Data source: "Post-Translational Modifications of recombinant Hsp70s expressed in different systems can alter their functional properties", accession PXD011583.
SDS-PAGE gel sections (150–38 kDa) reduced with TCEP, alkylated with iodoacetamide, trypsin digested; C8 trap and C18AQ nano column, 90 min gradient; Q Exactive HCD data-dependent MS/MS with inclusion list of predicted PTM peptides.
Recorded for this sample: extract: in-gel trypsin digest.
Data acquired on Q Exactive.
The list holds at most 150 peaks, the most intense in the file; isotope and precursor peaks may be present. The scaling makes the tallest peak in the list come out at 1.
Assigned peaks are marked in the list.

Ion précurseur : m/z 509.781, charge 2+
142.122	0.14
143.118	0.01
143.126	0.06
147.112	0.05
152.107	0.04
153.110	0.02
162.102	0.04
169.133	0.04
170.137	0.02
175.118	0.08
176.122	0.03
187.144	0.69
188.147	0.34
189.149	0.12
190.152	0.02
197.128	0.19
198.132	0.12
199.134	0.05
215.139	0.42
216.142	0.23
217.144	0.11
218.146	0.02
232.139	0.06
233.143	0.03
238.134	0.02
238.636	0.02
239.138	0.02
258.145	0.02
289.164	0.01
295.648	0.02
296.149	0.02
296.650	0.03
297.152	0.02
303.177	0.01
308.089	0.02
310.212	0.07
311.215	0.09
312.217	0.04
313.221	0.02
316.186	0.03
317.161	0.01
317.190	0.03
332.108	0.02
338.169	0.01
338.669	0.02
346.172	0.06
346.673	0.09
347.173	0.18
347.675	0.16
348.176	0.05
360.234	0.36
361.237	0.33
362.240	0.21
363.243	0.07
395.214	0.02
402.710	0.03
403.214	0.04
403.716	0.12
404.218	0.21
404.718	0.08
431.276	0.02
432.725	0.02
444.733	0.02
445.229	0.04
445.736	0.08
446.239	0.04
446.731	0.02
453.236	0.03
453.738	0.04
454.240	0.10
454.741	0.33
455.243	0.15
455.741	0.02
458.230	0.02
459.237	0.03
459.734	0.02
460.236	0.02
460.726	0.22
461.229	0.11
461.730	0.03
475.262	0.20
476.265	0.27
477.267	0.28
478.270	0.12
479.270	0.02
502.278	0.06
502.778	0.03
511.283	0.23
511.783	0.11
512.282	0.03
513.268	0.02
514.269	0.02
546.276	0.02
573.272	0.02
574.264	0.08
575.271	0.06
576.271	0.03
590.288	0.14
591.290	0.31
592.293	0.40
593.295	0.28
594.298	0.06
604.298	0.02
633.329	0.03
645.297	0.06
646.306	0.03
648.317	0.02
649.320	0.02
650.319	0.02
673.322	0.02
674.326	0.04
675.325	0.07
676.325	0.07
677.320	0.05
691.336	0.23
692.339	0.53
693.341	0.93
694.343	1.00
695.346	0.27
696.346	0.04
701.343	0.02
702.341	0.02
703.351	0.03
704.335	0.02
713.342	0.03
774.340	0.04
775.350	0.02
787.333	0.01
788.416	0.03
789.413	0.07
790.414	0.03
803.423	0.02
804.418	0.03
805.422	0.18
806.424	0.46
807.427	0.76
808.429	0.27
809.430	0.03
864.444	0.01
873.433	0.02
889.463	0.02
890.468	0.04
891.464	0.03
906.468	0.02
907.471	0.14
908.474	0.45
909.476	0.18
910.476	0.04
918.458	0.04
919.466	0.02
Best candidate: no confident match